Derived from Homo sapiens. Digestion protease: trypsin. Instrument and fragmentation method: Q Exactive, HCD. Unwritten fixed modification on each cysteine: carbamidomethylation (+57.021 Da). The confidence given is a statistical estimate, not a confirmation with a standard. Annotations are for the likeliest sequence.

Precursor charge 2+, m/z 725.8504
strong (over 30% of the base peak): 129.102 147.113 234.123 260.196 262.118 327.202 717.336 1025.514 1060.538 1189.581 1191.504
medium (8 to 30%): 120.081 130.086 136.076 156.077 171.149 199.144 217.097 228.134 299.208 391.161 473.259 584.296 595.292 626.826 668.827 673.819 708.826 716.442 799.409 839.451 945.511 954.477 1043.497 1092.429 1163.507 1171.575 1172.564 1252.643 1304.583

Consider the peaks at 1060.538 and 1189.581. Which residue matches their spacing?
Taking the difference yields 129.043, in agreement with glutamate (E), residue mass 129.043.

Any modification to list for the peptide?
Modifications to report: none.

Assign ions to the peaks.
147.113	y1
260.196	y2
716.442	y6
945.511	y8
473.259	y8 2+
1060.538	y9
1189.581	y10
595.292	y10 2+
668.827	y11 2+
262.118	b2
391.161	b3
1092.429	b9
1191.504	b10
1304.583	b11
129.102	y1-H2O
130.086	y1-NH3
1171.575	y10-H2O
234.123	a2
1163.507	a10
717.336	prec-NH3 2+
120.081	imm. F

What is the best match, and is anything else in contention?
NFEDNDNRSVLK
Certainty: secure, 99%

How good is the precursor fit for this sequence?
Calculation gives m/z 725.8497, hence an error of +1.0 ppm.

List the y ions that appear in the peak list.
y1, y2, y6, y8, y9, y10 and y11.